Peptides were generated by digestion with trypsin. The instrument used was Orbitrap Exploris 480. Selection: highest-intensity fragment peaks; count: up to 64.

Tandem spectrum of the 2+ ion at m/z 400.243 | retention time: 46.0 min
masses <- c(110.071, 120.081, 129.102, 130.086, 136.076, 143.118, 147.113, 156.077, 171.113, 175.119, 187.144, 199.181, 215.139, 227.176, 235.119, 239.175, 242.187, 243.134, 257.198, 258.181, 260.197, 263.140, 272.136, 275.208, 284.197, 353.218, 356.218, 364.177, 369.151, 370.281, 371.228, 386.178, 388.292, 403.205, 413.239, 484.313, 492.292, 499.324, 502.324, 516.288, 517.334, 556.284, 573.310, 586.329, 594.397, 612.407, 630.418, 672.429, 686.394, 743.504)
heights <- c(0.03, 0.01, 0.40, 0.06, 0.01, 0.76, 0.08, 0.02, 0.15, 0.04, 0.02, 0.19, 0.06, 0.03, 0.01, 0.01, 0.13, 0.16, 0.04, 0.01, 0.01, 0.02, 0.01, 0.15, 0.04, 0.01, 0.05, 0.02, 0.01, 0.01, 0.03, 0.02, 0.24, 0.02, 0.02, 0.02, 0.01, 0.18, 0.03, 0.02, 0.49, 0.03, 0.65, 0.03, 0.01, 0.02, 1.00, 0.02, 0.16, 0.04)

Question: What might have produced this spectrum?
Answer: IIGINNR, 98%

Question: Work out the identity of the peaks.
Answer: y5 = 573.310 | a2 = 199.181 | y6 = 686.394 | b3 = 284.197 | y1 = 175.119 | b2 = 227.176 | y5-NH3 = 556.284 | y3 = 403.205 | y4 = 516.288 | y3-NH3 = 386.178 | y2-NH3 = 272.136

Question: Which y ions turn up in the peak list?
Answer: y1, y3, y4, y5 and y6.

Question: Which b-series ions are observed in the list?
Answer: b2 and b3.